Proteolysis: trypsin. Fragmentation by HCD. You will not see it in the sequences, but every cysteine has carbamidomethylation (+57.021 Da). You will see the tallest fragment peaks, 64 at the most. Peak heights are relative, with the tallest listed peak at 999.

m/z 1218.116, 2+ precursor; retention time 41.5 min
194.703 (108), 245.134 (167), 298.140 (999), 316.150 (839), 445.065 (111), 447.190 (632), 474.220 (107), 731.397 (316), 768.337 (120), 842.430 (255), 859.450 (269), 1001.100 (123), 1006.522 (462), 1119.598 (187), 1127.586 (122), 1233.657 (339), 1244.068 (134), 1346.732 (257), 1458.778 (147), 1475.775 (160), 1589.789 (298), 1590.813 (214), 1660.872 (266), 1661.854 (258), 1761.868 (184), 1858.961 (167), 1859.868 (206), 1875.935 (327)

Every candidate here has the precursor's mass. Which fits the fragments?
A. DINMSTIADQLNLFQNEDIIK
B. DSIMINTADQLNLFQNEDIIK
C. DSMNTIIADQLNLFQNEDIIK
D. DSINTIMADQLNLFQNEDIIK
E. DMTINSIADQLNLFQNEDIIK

B. Tally of matched b and y ions: 8 for A, 12 for B, 8 for C, 9 for D and 8 for E.

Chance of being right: 0.99
Annotation: 298.140 [b3-18] | 316.150 [b3] | 447.190 [b4] | 731.397 [y6] | 842.430 [y7-17] | 859.450 [y7] | 1006.522 [y8] | 1119.598 [y9] | 1233.657 [y10] | 1346.732 [y11] | 1589.789 [y13] | 1660.872 [y14] | 1761.868 [y15] | 1875.935 [y16]